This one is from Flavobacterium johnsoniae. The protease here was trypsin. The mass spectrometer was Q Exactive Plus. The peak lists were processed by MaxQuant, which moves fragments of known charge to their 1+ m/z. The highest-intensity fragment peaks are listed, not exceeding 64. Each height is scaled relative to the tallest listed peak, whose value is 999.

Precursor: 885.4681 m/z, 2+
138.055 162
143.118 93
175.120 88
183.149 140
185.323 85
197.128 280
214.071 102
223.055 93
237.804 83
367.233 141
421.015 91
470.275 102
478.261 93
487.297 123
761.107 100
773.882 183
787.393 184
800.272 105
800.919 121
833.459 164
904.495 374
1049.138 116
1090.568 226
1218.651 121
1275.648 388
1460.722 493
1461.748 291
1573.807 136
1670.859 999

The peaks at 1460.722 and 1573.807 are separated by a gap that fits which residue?
The distance between the peaks is 113.085, which fits the residue mass of leucine or isoleucine (L/I), 113.084.

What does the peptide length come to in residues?
Length: 16 residues.

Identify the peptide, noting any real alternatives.
VPIGQGQE(cam)AFQAAQLR
Estimated confidence: 0.90
Close rivals: none

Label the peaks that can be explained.
y(1) = 175.120 | b(2) = 197.128 | b(4) = 367.233 | y(4)-NH3 = 470.275 | b(5)-NH3 = 478.261 | y(4) = 487.297 | y(7) = 833.459 | y(8) = 904.495 | y(9) = 1090.568 | y(11) = 1275.648 | y(13) = 1460.722 | y(14) = 1573.807 | y(15) = 1670.859